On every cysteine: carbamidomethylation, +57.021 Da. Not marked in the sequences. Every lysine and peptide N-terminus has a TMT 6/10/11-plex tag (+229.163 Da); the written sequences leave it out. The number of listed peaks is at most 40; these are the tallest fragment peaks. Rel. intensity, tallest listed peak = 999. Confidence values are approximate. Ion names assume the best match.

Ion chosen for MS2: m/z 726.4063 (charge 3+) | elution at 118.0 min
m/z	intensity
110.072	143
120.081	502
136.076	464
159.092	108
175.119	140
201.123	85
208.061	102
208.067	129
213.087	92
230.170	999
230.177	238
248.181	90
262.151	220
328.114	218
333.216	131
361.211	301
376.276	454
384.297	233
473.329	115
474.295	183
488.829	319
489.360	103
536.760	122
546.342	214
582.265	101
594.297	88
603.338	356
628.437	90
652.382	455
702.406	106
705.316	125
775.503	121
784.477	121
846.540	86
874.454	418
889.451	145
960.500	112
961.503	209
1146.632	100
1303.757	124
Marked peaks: 120.08 is F immonium | 213.09 is internal-DP | 230.17 is whole tag | 328.11 is internal-DPD | 333.22 is a1 | 361.21 is b1 | 376.28 is y1 | 474.30 is b2 | 488.83 is y6^2 | 546.34 is y7^2 | 603.34 is b3 | 628.44 is y3-NH3 | 652.38 is y9^2 | 702.41 is b4 | 775.50 is y4-NH3 | 846.54 is y5-NH3 | 874.45 is b6 | 1303.76 is y9
Best match: MLEVGDPDDLAFLRK, probability 98%
Explained intensity: 61%
Bond coverage: 8 of 14
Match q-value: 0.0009
Cleavage: one end was not made by the enzyme

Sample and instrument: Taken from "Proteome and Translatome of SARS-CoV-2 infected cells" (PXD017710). The analysed material came from Homo sapiens. Sample conditions: run type: fraction series; material: cells; fraction: 5. The enzyme used for digestion was trypsin. Instrument used: Q Exactive HF. Fragmentation used: HCD.